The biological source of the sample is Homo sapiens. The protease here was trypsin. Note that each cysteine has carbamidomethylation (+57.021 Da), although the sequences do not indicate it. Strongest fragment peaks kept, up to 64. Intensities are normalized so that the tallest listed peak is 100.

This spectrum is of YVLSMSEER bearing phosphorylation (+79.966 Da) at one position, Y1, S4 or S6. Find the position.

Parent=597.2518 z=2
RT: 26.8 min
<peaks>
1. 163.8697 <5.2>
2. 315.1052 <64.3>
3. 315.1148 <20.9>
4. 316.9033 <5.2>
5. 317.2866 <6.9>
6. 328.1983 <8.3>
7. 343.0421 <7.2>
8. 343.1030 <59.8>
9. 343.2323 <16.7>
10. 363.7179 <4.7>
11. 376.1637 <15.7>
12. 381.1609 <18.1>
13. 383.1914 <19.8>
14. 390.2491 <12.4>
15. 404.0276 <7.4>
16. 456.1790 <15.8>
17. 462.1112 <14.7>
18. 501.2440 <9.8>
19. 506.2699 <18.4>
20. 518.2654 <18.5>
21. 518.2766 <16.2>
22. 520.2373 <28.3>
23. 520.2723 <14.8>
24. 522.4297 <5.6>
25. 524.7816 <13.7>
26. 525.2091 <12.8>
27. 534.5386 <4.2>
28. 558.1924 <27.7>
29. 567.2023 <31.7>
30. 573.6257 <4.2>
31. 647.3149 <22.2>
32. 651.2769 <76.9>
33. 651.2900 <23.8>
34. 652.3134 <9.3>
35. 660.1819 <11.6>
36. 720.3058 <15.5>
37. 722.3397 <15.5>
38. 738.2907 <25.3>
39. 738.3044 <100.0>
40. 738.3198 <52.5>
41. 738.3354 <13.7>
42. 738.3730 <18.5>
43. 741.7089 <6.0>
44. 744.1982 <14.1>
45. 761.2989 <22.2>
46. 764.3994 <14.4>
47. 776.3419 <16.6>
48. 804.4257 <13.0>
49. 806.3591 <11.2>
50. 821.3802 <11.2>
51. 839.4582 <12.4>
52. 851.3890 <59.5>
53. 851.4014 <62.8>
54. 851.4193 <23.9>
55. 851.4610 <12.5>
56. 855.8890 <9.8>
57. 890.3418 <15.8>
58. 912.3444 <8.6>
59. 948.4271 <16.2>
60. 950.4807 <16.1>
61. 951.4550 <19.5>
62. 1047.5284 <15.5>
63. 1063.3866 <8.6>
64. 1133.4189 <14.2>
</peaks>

The peptide is Y[Phospho]VLSMSEER; the site is Y1. The signal assigned to b2 at 343.1030, y6 at 738.3044 and y7 at 851.3890 is compatible with Y1 and not with S4. Supporting ion data: b2 at 343.1030, y5 at 651.2769 and y6 at 738.3044. Fit: Y1, not S6.

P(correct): 0.99
Annotation:
- y4, 520.2373
- y5, 651.2769
- y6, 738.3044
- y7, 851.3890
- b2, 343.1030
- b6, 761.2989
- b7, 890.3418
- y6-H2O, 720.3058
- b4-H2O, 525.2091
- a2, 315.1148